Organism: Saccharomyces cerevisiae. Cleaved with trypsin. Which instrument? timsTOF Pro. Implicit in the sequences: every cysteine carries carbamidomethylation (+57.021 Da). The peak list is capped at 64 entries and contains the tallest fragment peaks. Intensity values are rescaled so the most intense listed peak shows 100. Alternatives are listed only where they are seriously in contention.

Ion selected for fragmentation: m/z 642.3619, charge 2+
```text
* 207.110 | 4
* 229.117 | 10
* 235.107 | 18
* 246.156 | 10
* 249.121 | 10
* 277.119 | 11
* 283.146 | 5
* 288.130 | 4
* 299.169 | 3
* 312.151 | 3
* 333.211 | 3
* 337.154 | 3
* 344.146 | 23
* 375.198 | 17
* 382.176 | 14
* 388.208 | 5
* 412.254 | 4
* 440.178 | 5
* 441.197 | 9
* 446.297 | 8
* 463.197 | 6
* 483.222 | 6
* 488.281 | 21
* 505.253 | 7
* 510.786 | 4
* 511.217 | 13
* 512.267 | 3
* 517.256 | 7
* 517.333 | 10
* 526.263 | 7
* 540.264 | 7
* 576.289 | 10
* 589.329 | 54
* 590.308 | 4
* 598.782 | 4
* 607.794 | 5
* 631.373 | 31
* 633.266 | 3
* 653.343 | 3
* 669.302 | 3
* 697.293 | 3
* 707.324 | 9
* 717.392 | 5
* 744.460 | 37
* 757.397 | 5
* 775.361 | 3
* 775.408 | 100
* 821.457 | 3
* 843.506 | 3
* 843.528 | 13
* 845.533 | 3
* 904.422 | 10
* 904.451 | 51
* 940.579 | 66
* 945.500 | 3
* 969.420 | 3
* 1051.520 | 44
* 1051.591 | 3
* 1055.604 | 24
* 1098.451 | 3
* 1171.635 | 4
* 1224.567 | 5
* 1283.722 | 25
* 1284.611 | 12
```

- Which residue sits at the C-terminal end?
  The residue is lysine (K).

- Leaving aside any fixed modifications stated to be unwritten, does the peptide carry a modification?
  No, none to report.

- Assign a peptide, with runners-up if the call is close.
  {"LDDPVLNAIVSK": "99%"}

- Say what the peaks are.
  y9 940.579
y7 744.460
y6 631.373
p 1283.722
y10 1055.604
b3 344.146
y8 843.528
b2 229.117
y5 517.333
b4 441.197
y4 446.297
b5 540.264
internal LNAI 412.254
internal LNA 299.169
y3 333.211
a5 512.267
b6 653.343

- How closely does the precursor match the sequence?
  The mass error is -3.1 ppm, as the calculated m/z is 642.3639.